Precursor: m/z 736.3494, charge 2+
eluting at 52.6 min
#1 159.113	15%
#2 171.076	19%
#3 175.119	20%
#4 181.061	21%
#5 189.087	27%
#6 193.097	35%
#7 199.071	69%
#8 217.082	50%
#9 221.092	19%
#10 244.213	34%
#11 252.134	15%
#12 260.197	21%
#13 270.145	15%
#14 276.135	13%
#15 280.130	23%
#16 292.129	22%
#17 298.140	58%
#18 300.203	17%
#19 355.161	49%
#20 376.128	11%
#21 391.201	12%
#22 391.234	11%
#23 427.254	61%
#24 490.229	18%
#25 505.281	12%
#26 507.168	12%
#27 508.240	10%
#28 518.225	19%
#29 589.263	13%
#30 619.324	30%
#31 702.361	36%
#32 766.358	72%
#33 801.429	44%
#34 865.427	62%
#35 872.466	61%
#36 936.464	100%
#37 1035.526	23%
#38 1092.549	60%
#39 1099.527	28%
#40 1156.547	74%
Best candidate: ESVGYAVM[Oxidation]NNMIK
Probability correct: 0.99
PTMs: oxidation on M8
Elemental formula: C62H102N16O21S2
Precursor mass error: -0.3 ppm
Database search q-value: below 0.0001
Source protein: Acetyl-CoA synthetase, putative (EHI_178960, C4LUV9)
Residues: 22-34
Neutral mass: 1470.684 Da
Order not shown by the fragments: E1-S2, I12-K13
Ion assignments: 936.46 y8+; 1156.55 y10+; 766.36 y6+; 199.07 b2-H2O+; 865.43 y7+; 872.47 y8-CH4SO+; 1092.55 y10-CH4SO+; 298.14 b3-H2O+; 217.08 b2+; 355.16 b4-H2O+; 801.43 y7-CH4SO+; 702.36 y6-CH4SO+; 193.10 int GY-CO; 619.32 y5+; 1099.53 y9+; 189.09 a2+; 1035.53 y9-CH4SO+; 292.13 int GYA; 260.20 y2+; 518.23 b5-H2O+; 221.09 int GY; 589.26 b6-H2O+; 505.28 y4+; 507.17 int M[Oxidation]NNM; 376.13 int M[Oxidation]NN; 391.23 y3+

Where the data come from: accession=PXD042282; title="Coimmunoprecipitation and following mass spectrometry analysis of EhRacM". Sample species: Entamoeba histolytica HM-1:IMSS. Conditions of this sample: strain: HM-1:IMSS; material: trophozoites; genotype: empty vector (pEhEx-HA mock); treatment: DSP crosslinking; medium: BIS medium; extract: anti-HA co-immunoprecipitation eluate. Cleavage enzyme: trypsin. The peptides were measured on Orbitrap Fusion Lumos.